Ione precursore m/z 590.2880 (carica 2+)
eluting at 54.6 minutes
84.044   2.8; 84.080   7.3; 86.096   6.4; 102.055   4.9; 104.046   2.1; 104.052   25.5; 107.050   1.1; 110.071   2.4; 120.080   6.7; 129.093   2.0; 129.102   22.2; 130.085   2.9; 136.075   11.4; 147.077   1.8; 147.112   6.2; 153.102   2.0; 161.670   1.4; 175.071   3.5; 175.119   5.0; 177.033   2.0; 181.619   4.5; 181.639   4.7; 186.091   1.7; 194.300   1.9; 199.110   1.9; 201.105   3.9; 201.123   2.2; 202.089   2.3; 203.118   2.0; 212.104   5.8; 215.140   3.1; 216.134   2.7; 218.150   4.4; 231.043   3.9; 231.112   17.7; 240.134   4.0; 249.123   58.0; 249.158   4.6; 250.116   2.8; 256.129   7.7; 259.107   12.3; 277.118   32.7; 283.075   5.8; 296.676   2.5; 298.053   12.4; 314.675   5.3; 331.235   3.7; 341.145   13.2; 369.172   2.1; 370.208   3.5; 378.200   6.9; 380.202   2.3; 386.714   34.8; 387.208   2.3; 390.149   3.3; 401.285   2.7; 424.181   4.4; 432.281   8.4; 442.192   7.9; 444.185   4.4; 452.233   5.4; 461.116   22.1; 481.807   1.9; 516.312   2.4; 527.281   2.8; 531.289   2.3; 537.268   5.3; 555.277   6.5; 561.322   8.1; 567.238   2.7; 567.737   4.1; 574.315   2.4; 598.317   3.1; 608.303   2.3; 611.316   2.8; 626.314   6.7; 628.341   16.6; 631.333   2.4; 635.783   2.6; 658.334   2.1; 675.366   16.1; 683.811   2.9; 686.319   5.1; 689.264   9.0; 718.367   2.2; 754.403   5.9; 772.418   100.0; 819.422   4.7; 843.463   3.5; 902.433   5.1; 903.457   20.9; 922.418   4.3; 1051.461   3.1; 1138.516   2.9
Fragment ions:
147.112	y1
218.150	y2
331.235	y3
432.281	y4
561.322	y5
675.366	y6
772.418	y7
386.714	y7^2
903.457	y8
452.233	y8^2
277.118	b2
129.102	y1-18
130.085	y1-17
201.123	y2-17
658.334	y6-17
754.403	y7-18
378.200	y7-17^2
259.107	b2-18
390.149	b3-18
102.055	a1
249.123	a2
212.104	int PN
215.140	int TL
341.145	int PNE
442.192	int PNET
555.277	int PNETL
626.314	int PNETLA
84.044	immonium E-18
84.080	immonium K-17
86.096	immonium L/I
104.052	immonium M
120.080	immonium F
Peptide call: EFMPNETLAK, 0.99
Precursor neutral mass: 1178.561 Da
Termini: one end was not made by the enzyme
Residues the ladder does not order: E1-F2

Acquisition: Species sampled: Arabidopsis thaliana. The sample: genotype: DCS2 overexpression (YFP tag); treatment: immunoprecipitation bait DCS2 (YFP tag). Proteolysis was carried out with trypsin. Which instrument and fragmentation? Orbitrap Fusion and HCD.